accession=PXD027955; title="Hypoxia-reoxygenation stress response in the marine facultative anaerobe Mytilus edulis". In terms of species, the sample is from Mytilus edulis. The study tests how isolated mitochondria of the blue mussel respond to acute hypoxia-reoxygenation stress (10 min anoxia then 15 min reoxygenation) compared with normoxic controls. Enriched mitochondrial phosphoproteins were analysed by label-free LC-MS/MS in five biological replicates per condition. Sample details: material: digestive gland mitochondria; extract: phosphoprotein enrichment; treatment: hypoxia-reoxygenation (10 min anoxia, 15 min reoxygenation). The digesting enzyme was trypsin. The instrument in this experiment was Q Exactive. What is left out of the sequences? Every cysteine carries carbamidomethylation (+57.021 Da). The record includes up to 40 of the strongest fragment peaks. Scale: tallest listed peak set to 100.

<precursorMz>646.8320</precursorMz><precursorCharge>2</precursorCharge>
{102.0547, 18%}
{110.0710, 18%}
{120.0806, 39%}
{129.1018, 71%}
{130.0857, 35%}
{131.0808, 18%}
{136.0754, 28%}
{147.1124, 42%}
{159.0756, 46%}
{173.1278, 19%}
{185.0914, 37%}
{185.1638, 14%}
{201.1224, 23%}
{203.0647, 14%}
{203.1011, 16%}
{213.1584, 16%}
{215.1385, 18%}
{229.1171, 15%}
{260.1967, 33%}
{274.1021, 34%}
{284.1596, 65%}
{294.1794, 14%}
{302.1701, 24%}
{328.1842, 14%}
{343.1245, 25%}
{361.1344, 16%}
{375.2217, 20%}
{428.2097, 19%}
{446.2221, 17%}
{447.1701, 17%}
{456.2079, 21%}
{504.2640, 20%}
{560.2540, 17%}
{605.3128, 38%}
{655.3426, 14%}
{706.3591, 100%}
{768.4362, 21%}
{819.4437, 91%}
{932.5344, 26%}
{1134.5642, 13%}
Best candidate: TGDSLITTEDLK
Estimated confidence: 99%
Also possible: none found
Modifications: none
Calculated monoisotopic mass: 1291.6507 Da
Precursor mass error: -1.0 ppm
Matched intensity: 71%
Bond coverage: 10 of 11
Source protein: Crustacean calcium-binding protein 23,Calcyphosin,Calcyphosin-like protein (MEDL_58998, A0A8S3V0H0)
Protein positions: 152-163
Organism: Mytilus edulis
Neutral mass: 1291.649 Da
Order not shown by the fragments: T1-G2
Explained peaks: 706.3591 is y6, 819.4437 is y7, 129.1018 is y1-18, 159.0756 is b2, 147.1124 is y1, 605.3128 is y5, 185.0914 is internal TT-18, 130.0857 is y1-17, 274.1021 is b3, 260.1967 is y2, 932.5344 is y8, 343.1245 is b4-18, 201.1224 is internal SL, 456.2079 is b5-18, 504.2640 is y4, 375.2217 is y3, 173.1278 is internal SL-28, 215.1385 is internal IT, 102.0547 is Imm-E, 131.0808 is a2, 447.1701 is internal TTED, 203.1011 is internal TT, 361.1344 is b4, 229.1171 is internal DL, 203.0647 is internal DS